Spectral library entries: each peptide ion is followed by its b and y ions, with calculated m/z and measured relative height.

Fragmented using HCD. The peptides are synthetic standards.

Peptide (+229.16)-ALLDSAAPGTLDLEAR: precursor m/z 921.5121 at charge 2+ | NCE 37
175.119	41	y(1)+
246.156	71	y(2)+
301.207	93	b(1)+
375.199	7	y(3)+
414.291	79	b(2)+
488.283	100	y(4)+
527.375	33	b(3)+
603.310	8	y(5)+
642.402	95	b(4)+
716.394	4	y(6)+
729.434	39	b(5)+
800.472	65	b(6)+
817.441	3	y(7)+
871.509	84	b(7)+
874.463	6	y(8)+
971.516	54	y(9)+
1025.583	6	b(9)+
1042.553	18	y(10)+
1113.590	15	y(11)+
1126.631	5	b(10)+
1200.622	68	y(12)+
1239.715	1	b(11)+
1315.649	23	y(13)+
1354.742	11	b(12)+
1428.733	21	y(14)+
1467.826	2	b(13)+
1541.817	11	y(15)+
1596.868	3	b(14)+
1667.905	6	b(15)+

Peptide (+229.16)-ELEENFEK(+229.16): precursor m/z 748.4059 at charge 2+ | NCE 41
359.213	100	b(1)+
376.276	47	y(1)+
472.297	37	b(2)+
505.318	19	y(2)+
601.339	51	b(3)+
652.387	16	y(3)+
730.382	36	b(4)+
766.430	15	y(4)+
844.425	34	b(5)+
895.472	9	y(5)+
991.493	9	b(6)+
1024.515	6	y(6)+
1120.536	7	b(7)+
1137.599	8	y(7)+

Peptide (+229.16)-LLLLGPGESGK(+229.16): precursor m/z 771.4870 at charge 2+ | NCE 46
343.254	100	b(1)+
376.276	9	y(1)+
433.297	12	y(2)+
456.338	83	b(2)+
520.329	16	y(3)+
569.422	31	b(3)+
649.372	3	y(4)+
682.506	5	b(4)+
706.393	4	y(5)+
739.528	3	b(5)+
803.446	9	y(6)+
860.468	10	y(7)+
973.552	3	y(8)+

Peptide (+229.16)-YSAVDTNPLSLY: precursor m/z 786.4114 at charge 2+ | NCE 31
182.081	3	y(1)+
295.165	4	y(2)+
382.197	1	y(3)+
480.266	2	b(2)+
551.303	10	b(3)+
592.334	6	y(5)+
650.371	20	b(4)+
765.398	24	b(5)+
866.446	18	b(6)+
980.489	100	b(7)+
1077.541	2	b(8)+
1190.625	5	b(9)+
1277.657	2	b(10)+

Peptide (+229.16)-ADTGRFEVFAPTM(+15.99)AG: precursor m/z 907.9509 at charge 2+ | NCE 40
147.076	14	y(2)+
294.112	23	y(3)+
301.207	31	b(1)+
395.159	9	y(4)+
416.234	93	b(2)+
492.212	9	y(5)+
503.761	100	b(7)++
517.282	16	b(3)+
553.296	37	b(8)++
574.303	13	b(4)+
626.830	64	b(9)++
662.348	47	b(10)++
710.875	16	b(11)++
730.405	8	b(5)+
761.399	14	b(12)++
877.473	2	b(6)+
1006.516	19	b(7)+
1105.584	10	b(8)+
1252.652	15	b(9)+
1323.689	13	b(10)+

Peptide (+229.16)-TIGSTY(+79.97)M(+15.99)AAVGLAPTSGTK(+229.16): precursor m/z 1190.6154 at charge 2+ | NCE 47
331.218	100	b(1)+
376.276	44	y(1)+
444.302	46	b(2)+
477.323	21	y(2)+
501.323	36	b(3)+
534.345	28	y(3)+
588.355	28	b(4)+
621.377	27	y(4)+
689.403	24	b(5)+
722.425	9	y(5)+
819.477	46	y(6)+
890.514	12	y(7)+
932.433	8	b(6)+

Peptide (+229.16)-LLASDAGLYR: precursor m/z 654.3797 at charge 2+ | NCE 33
175.119	28	y(1)+
338.182	2	y(2)+
343.254	35	b(1)+
456.338	21	b(2)+
508.288	2	y(4)+
527.375	11	b(3)+
579.325	100	y(5)+
614.407	5	b(4)+
694.352	2	y(6)+
729.434	74	b(5)+
781.384	10	y(7)+
800.472	6	b(6)+
852.421	22	y(8)+
857.493	38	b(7)+
965.505	37	y(9)+
970.577	24	b(8)+
1133.640	8	b(9)+

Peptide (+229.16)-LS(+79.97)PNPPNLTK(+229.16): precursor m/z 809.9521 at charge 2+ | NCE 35
343.254	34	b(1)+
376.276	34	y(1)+
401.255	4	y(5)++
449.782	26	y(6)++
477.323	23	y(2)+
510.253	10	b(2)+
555.329	2	y(8)++
590.407	9	y(3)+
704.450	9	y(4)+
721.348	15	b(4)+
801.503	27	y(5)+
898.556	100	y(6)+
1012.599	6	y(7)+
1109.652	25	y(8)+

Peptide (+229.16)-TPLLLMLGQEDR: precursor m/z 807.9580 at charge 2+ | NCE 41
175.119	98	y(1)+
290.146	33	y(2)+
331.218	100	b(1)+
419.188	6	y(3)+
428.271	2	b(2)+
541.355	39	b(3)+
547.247	4	y(4)+
604.269	21	y(5)+
654.439	56	b(4)+
717.353	18	y(6)+
767.523	42	b(5)+
848.393	24	y(7)+
898.563	18	b(6)+
961.477	25	y(8)+
1011.647	3	b(7)+
1068.669	2	b(8)+
1074.561	20	y(9)+
1187.645	8	y(10)+
1284.698	65	y(11)+
1440.797	4	b(11)+

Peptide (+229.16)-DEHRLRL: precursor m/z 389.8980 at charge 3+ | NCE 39
132.102	5	y(1)+
279.198	2	y(4)++
288.203	28	y(2)+
306.153	3	b(3)++
345.197	100	b(1)+
347.727	32	y(5)++
384.204	12	b(4)++
401.287	19	y(3)+
412.248	15	y(6)++
474.240	54	b(2)+
611.299	5	b(3)+

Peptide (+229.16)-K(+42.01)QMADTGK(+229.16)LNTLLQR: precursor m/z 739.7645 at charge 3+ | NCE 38
175.119	77	y(1)+
264.671	6	b(2)++
303.178	12	y(2)+
330.191	2	b(3)++
365.710	1	b(4)++
400.276	59	b(1)+
416.262	11	y(3)+
473.747	2	b(6)++
528.334	42	b(2)+
529.346	18	y(4)+
607.893	5	y(8)++
630.393	32	y(5)+
636.404	10	y(9)++
659.375	19	b(3)+
680.887	22	b(8)++
686.927	100	y(10)++
730.412	22	b(4)+
737.429	13	b(9)++
744.436	22	y(6)+
779.959	8	y(12)++
794.450	19	b(10)++
844.974	20	b(11)++
845.439	65	b(5)+
857.520	12	y(7)+
901.516	26	b(12)++
909.509	15	y(14)++
946.487	4	b(6)+
958.058	8	b(13)++
1003.508	3	b(7)+
1022.087	18	b(14)++
1372.847	2	y(10)+
1487.874	3	y(11)+
1558.911	2	y(12)+

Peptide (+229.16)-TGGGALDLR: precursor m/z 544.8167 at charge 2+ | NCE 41
175.119	29	y(1)+
288.203	100	y(2)+
331.218	6	b(1)+
388.239	2	b(2)+
403.230	1	y(3)+
445.261	3	b(3)+
502.282	8	b(4)+
573.319	19	b(5)+
686.403	6	b(6)+
701.394	1	y(7)+
758.416	4	y(8)+
801.430	31	b(7)+

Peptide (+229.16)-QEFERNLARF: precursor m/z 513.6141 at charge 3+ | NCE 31
120.081	94	F immonium
166.086	82	y(1)+
358.229	24	b(1)+
388.730	29	y(6)++
393.224	24	y(3)+
453.251	18	y(7)++
460.245	29	b(5)++
487.271	100	b(2)+
506.309	24	y(4)+
517.267	29	b(6)++
526.785	65	y(8)++
573.809	41	b(7)++
591.307	18	y(9)++
609.327	59	b(8)++
620.352	53	y(5)+
634.340	47	b(3)+
763.382	47	b(4)+

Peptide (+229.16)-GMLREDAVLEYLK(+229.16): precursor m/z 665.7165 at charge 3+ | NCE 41
287.192	4	b(1)+
344.212	10	b(4)++
376.276	53	y(1)+
408.734	6	b(5)++
418.232	14	b(2)+
466.247	100	b(6)++
489.360	34	y(2)+
497.313	1	y(6)++
501.766	22	b(7)++
531.316	14	b(3)+
551.300	18	b(8)++
607.842	17	b(9)++
652.423	34	y(3)+
672.363	48	b(10)++
687.417	1	b(4)+
753.895	13	b(11)++
781.466	25	y(4)+
789.459	2	y(11)++
810.437	4	b(12)++
816.460	1	b(5)+
894.550	18	y(5)+
931.487	14	b(6)+
993.618	5	y(6)+
1002.524	6	b(7)+
1064.655	10	y(7)+
1101.592	7	b(8)+
1179.682	2	y(8)+
1214.677	4	b(9)+
1308.725	2	y(9)+
1343.719	11	b(10)+
1506.782	3	b(11)+